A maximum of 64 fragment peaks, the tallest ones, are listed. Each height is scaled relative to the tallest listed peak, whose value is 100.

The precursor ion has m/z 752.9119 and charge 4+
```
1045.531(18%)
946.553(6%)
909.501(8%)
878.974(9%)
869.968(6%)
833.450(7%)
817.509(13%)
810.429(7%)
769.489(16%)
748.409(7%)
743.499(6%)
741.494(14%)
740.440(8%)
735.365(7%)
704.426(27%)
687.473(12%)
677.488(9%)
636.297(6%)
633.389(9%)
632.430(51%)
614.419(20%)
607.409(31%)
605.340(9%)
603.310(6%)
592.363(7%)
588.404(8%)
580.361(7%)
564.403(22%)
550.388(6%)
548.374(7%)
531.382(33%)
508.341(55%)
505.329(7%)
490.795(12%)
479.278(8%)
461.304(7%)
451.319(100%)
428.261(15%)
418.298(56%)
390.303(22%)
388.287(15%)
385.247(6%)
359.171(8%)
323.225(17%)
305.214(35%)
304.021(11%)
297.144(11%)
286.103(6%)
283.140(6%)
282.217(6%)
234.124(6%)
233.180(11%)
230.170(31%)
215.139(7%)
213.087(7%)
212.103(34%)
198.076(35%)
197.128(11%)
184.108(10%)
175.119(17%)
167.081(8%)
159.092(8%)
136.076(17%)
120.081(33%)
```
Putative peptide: (tmtpro)-ISAGAIEESVLSHGTVTDC(cam)AVVGK(tmtpro) 0.90
Mods: a TMTpro tag on the N-terminus, carbamidomethylation on C19 and a TMTpro tag on K24; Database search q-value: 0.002; Protein: Acyl-CoA synthetase short-chain family member 3, mitochondrial (Acss3, A0A0G2K047); Location: 562-585; Species: Rattus norvegicus; Precursor neutral mass: 3007.618 Da; Stretches of unproven order: A3-G4, E8-T15, V16-V21
Annotation:
305.214 intact tag
390.303 a1
418.298 b1
451.319 y1
505.329 b2
508.341 y2
548.374 a3
607.409 y3
633.389 b4
704.426 b5
748.409 parent-H2O^4
817.509 b6
869.968 b15-H2O^2
878.974 b15^2
946.553 b7

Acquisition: The sample is from Rattus norvegicus. Recorded for this sample: strain: Wistar (RjHan:WI), male; material: liver; fraction: 2. The peptides result from digestion with trypsin. How were the spectra acquired? On Q Exactive HF, using HCD.